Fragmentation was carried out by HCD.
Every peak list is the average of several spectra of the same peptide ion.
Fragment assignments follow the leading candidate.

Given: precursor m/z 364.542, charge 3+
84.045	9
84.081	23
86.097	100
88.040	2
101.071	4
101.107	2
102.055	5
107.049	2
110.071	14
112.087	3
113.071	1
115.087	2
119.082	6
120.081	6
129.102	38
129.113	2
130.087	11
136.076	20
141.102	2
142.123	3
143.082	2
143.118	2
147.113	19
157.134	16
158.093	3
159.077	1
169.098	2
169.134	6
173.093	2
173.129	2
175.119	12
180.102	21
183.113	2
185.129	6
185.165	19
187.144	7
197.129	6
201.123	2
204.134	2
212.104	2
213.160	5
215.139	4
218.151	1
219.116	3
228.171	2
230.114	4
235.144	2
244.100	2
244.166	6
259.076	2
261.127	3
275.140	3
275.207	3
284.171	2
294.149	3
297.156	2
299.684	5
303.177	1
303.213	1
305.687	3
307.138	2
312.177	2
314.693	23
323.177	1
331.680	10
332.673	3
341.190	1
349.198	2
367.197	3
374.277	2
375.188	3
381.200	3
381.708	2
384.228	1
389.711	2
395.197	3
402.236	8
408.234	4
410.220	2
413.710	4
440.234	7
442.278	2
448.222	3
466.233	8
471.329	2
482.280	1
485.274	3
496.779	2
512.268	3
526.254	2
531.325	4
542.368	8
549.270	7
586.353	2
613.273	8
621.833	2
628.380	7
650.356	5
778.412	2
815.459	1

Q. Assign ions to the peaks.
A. 147.113: y1 +K; 275.207: y2 +K; 374.277: y3 +V; 650.356: y5 +EM(ox); 778.412: y6 +Q; 389.711: y6^2+; 440.234: y7^2+ +T; 496.779: y8^2+ +L; 213.160: b2 +VL; 129.102: y1-18; 130.087: y1-17; 586.353: y5-64; 381.200: y6-17^2+; 815.459: y7-64; 408.234: y7-64^2+; 185.165: a2; 84.045: immonium E-18; 84.081: immonium K-17; 86.097: immonium L/I; 101.071: immonium Q; 101.107: immonium K; 102.055: immonium E; 381.708: y6-17^2+ isotope

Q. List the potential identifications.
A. VLTQEM(ox)VKK 99%

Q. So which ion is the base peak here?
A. For m/z 86.097, the assignment is immonium L/I: the immonium ion of leucine or isoleucine.

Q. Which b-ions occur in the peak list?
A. b2.

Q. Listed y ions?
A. y1, y2, y3, y5, y6, y7 and y8.